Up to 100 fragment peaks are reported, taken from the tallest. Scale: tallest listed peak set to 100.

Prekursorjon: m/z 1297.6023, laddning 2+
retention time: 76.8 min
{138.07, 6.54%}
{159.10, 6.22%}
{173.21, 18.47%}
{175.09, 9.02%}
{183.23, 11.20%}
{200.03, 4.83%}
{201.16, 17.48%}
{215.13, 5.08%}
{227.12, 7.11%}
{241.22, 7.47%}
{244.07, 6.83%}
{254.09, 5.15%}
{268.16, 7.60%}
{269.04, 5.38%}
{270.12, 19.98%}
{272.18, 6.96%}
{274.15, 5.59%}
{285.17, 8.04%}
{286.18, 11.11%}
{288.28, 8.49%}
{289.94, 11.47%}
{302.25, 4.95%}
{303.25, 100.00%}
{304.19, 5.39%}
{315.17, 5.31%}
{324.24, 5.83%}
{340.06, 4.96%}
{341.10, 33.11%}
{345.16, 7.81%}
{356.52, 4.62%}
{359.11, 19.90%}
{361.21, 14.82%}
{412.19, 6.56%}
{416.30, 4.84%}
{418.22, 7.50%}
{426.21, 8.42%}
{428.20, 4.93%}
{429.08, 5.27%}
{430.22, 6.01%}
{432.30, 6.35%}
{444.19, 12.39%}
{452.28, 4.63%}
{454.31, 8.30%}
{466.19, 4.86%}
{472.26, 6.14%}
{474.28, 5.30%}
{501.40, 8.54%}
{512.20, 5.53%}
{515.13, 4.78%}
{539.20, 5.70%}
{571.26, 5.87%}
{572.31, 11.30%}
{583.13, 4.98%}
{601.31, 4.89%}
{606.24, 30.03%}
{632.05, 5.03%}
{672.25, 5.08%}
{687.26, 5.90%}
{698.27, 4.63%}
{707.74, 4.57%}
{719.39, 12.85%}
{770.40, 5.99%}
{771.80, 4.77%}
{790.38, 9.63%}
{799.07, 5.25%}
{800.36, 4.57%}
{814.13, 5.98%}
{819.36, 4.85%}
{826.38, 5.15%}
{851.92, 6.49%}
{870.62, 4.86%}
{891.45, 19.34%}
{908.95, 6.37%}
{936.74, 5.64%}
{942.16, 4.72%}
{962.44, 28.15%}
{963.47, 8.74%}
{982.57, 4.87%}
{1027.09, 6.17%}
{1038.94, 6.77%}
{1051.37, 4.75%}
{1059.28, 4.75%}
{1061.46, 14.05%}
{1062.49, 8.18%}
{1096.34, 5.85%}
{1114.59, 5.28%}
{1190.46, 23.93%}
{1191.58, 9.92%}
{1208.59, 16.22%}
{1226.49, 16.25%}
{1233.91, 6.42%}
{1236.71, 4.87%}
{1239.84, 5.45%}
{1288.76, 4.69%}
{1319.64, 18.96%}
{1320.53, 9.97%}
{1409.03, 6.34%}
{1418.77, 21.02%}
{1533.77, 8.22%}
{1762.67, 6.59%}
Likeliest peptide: SISALC[Carbamidomethyl]EATGADVEEVATAIGMDQR (high, 99%)
Modified residues: carbamidomethylation on C6; Molecular formula: C105H176N30O42S2; Theoretical neutral mass: 2593.2000 Da; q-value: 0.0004; Protein match: UDP-glucose 6-dehydrogenase (UGDH, O60701); Taxon: Homo sapiens; Observed mass: 2593.190 Da; Residues whose order the peaks leave open: S1-I2, C6-A11, E15-V16, G21-M22
Fragment matches: 173.21 a2; 175.09 y1; 183.23 b2-H2O; 201.16 b2; 270.12 b3-H2O; 285.17 y2-H2O; 286.18 y2-NH3; 288.28 b3; 303.25 y2; 341.10 b4-H2O; 359.11 b4; 418.22 y3; 444.19 a5; 454.31 b5-H2O; 472.26 b5; 606.24 y5; 719.39 y6; 790.38 y7; 891.45 y8; 962.44 y9; 963.47 y9 iso1; 1061.46 b11 or y10; 1190.46 y11; 1191.58 y11 iso1; 1288.76 parent-H2O²⁺; 1319.64 y12; 1320.53 y12 iso1; 1418.77 y13; 1533.77 y14

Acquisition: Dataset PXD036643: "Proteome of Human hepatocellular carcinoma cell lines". Organism(s): Homo sapiens. Sample conditions: run type: fraction series; strain: HCCLM3; material: cultured cells; health: hepatocellular carcinoma; medium: DMEM with 10% fetal bovine serum; extract: whole-cell lysate tryptic peptides, high-pH reversed-phase fractionated; fraction: 4. The sample was digested using trypsin. Tandem mass spectra were obtained on Q Exactive HF by means of HCD fragmentation. Fragment m/z values are accurate only to about 0.5.